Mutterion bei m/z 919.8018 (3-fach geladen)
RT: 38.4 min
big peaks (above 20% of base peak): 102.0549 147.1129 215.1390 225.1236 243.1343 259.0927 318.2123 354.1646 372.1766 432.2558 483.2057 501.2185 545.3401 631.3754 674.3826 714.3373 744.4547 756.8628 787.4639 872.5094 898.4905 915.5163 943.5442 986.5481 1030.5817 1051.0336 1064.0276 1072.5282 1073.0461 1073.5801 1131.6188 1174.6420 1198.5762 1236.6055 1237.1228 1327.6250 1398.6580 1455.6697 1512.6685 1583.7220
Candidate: ELEELGERLEEAGGATSAQIELNK[Carbamyl]K (prob. 90%)
Calculated monoisotopic mass: 2756.3828 Da | Share of listed intensity explained: 74% | Cleavages seen: 18 of 24 | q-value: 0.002 | Species: Periplaneta americana | Precursor neutral mass: 2756.384 Da
Annotated peaks: 102.05 = a1, 147.11 = y1, 215.14 = a2, 225.12 = b2-H2O, 243.13 = b2, 259.09 = int EE, 318.21 = y2, 354.16 = b3-H2O, 372.18 = b3, 432.26 = y3, 483.21 = b4-H2O, 501.22 = b4, 545.34 = y4, 674.38 = y5, 756.86 = b14^2, 787.46 = y6, 898.49 = y7-NH3, 915.52 = y7, 986.55 = y8, 1064.03 = y20-NH3^2, 1073.58 = y9, 1174.64 = y10, 1198.58 = b10, 1327.63 = b11, 1398.66 = b12, 1455.67 = b13

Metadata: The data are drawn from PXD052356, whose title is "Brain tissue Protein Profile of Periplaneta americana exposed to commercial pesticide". Sample organism: Periplaneta americana. Sample details: material: brain tissue; treatment: commercial pesticide (Laxman Rekha). Protease used: trypsin. For these measurements the instrument was Q Exactive and fragmentation was done by HCD.